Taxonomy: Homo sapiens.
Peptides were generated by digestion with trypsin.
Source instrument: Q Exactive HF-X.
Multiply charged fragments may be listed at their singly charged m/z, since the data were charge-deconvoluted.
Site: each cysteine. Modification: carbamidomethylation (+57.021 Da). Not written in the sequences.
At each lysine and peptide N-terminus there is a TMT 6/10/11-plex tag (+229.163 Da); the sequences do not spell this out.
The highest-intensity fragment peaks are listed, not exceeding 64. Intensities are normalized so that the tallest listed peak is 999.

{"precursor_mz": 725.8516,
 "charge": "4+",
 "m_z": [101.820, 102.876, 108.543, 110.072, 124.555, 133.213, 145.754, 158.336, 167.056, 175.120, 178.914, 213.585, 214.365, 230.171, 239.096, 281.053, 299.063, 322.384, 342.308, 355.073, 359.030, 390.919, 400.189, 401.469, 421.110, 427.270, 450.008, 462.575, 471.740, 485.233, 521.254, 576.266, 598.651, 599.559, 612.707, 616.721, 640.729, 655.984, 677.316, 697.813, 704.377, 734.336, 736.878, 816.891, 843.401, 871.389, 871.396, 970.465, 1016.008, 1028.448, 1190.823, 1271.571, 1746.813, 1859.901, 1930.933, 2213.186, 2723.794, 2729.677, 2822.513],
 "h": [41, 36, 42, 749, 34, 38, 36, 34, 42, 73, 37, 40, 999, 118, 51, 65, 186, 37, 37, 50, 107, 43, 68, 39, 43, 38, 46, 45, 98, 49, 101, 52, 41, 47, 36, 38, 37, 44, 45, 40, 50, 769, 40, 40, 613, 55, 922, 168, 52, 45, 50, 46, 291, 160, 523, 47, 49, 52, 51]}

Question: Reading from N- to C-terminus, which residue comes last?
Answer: Arginine [R].

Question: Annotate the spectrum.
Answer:
y1 +R	175.120
y8	1028.448
y9+++ +K	462.575
y10++ +S	736.878
y11++ +C	816.891
y12 +N	1746.813
y13 +I	1859.901
y14 +A	1930.933
b3 +CGE	576.266
b4 +T	677.316
b5 +G	734.336
b6 +H	871.396
b7 +V	970.465
b8++ +A	521.254
a6	843.401
imm(H)	110.072
whole tag	230.171

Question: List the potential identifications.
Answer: CGETGHVAINCSKTSEVNCYR (0.99)